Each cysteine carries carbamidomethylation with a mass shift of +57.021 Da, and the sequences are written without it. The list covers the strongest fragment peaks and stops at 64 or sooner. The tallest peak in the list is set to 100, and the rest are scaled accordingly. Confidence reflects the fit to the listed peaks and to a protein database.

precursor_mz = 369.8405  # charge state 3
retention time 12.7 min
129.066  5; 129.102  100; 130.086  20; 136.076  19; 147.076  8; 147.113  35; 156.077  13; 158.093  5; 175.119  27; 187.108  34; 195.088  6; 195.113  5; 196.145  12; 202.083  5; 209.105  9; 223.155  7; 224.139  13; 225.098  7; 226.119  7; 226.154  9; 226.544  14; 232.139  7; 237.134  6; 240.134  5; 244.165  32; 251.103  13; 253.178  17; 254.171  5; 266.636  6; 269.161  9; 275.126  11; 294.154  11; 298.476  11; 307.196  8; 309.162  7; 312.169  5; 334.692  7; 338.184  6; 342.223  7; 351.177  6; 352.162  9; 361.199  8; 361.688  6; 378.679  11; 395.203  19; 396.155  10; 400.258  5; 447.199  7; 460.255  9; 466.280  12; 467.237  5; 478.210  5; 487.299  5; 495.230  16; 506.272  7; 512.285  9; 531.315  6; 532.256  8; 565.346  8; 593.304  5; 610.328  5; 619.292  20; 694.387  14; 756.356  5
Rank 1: DVHHSHYGR
Posterior probability: 99%
Formula: C47H66N18O14; Theoretical neutral mass: 1106.5006 Da; Precursor mass error: -0.8 ppm; Bond coverage: 7 of 8; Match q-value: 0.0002; Source protein: DNA-directed RNA polymerase subunit beta (rpoB, H9UF09); Position in protein: 511-519; Taxon: Fervidobacterium pennivorans; Order not fixed by the main ion series: D1-V2
Ion assignments:
136.076 imm. Y
158.093 y1-NH3+
175.119 y1+
187.108 a2+
232.139 y2+
266.636 y4++
298.476 y7+++
352.162 b3+
378.679 y6++
395.203 y3+
532.256 y4+
619.292 y5+
756.356 y6+

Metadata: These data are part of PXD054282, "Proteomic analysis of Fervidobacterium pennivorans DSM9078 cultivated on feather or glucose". The biological material was derived from Fervidobacterium pennivorans DSM 9078. Sample conditions: strain: DSM 9078; genome: CP003260. The enzyme used for digestion was trypsin. The experiment used Orbitrap Exploris 480 as its mass spectrometer.